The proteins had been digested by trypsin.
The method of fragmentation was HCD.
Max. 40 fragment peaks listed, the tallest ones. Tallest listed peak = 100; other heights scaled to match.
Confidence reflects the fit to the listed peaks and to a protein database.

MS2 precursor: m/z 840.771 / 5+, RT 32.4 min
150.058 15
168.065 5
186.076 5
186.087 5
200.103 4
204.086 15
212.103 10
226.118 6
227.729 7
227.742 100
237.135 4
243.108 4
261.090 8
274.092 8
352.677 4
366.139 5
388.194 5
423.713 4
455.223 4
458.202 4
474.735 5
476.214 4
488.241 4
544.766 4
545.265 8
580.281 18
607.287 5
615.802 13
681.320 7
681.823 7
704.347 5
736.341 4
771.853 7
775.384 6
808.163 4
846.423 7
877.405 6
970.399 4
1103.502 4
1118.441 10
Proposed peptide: NPHVQQAAQNAAMGAAQGAM[Oxidation]NQPQTQYSATPNYTYSNEM
Probability correct: 0.75
Other contenders: NPHVQQAAQNAAM[Oxidation]GAAQGAMNQPQTQYSATPNYTYSNEM (confidence 0.15)
Positional isomers that this scan does not fully resolve.
Measured neutral mass: 4198.819 Da
Ion assignments, assuming the first: {"150.058": "y1", "1118.441": "y9", "212.103": "b2", "704.347": "b6", "352.677": "b6++", "775.384": "b7", "388.194": "b7++", "846.423": "b8", "423.713": "b8++", "544.766": "b10++", "580.281": "b11++", "615.802": "b12++", "681.320": "b13++", "1103.502": "b22++", "261.090": "y2-H2O", "607.287": "b12-NH3++", "736.341": "b15-H2O++", "771.853": "b16-H2O++", "200.103": "internal GAA", "455.223": "internal QPQT", "476.214": "internal TPNY", "681.823": "b13++ iso1"}